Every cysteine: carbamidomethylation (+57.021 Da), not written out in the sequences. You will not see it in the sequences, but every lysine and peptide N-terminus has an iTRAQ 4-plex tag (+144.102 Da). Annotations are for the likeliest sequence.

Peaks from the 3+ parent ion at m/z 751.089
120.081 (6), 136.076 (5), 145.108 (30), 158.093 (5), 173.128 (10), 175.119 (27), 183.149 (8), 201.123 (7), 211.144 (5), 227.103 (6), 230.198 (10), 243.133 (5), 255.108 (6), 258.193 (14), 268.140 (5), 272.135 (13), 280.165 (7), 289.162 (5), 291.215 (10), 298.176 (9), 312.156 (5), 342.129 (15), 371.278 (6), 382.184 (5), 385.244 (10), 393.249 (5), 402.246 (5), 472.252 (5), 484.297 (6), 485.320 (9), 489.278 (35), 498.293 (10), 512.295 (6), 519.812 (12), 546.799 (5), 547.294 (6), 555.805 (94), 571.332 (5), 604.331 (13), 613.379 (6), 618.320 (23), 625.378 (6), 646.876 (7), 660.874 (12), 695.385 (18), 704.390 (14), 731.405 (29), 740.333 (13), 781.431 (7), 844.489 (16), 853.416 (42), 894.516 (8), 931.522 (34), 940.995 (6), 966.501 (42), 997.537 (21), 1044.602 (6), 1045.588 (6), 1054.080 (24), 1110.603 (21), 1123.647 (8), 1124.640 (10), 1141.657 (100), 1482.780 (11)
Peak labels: y(10) (1141.657), b(8) 2+ (555.805), y(4) (489.278), y(8) (931.522), cleaved tag (145.108), y(6) (731.405), y(1) (175.119), y(5) (618.320), y(17) 2+ (997.537), b(8) (1110.603), b(11)-H2O 2+ (695.385), y(7) (844.489), int PED (342.129), b(11) 2+ (704.390), b(1) (258.193), b(9) 2+ (604.331), y(2)-NH3 (272.135), b(10) 2+ (660.874), y(13) (1482.780), b(5) 2+ (385.244), b(7) 2+ (498.293), y(10)-NH3 (1124.640), a(1) (230.198), int LS-CO (173.128), b(3) (485.320), int PLS (298.176), y(10)-H2O (1123.647), int PL-CO (183.149), int PLS-H2O (280.165), int LS (201.123), b(8)-NH3 2+ (547.294), b(2) (371.278), b(4) (613.379), int LNQR (512.295), int PE (227.103), y(9) (1044.602), y(16) 2+ (940.995), int PL (211.144), y(3) (402.246), int LE (243.133), y(10) 2+ (571.332), y(2) (289.162), y(1)-NH3 (158.093), b(8)-H2O 2+ (546.799), y(4)-NH3 (472.252)
Top hit: ILNQRPEDPLSILESLNR 99%
Mods: only the fixed ones
Theoretical neutral mass: 2250.2454 Da
Intensity explained: 77%
Backbone bonds with an ion: 16 of 17
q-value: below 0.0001
From protein: Radial spoke head protein 6 homolog A (Rsph6a, Q8CDR2)
Position in protein: 221-238
Observed mass: 2250.245 Da
Stretches of unproven order: P6-E7

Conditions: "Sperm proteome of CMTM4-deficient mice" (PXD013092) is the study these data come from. organism=Mus musculus. The protease used was trypsin. Mass spectrometer used: Q Exactive.